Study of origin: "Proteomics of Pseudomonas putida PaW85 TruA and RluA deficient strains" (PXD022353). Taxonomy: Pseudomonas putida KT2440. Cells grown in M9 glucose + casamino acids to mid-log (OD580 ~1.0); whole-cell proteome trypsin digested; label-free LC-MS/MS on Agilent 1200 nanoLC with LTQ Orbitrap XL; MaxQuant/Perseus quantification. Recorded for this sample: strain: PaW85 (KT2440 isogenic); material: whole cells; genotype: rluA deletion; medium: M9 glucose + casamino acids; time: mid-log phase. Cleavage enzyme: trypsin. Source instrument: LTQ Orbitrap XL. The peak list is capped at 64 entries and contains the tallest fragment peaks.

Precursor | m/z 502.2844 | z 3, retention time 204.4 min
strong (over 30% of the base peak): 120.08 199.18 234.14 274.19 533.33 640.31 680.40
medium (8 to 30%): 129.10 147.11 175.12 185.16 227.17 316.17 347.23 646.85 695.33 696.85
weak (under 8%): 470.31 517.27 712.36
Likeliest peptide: LLANADNIFSVISK, high
Molecular formula: C68H113N17O21
Monoisotopic mass: 1503.8297 Da
Precursor error: +1.1 ppm
Intensity explained: 67%
Backbone bonds with an ion: 7 of 13
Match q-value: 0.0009
Taxon: Pseudomonas putida
Measured neutral mass: 1503.831 Da
Residues the ladder does not order: A3-N7, S10-V11
Peak labels: Imm-F = 120.08, y1-H2O = 129.10, y1 = 147.11, a2 = 199.18, b2 = 227.17, y2 = 234.14, y3 = 347.23, y5 = 533.33, y6 = 680.40, b7-NH3 = 695.33, b7 = 712.36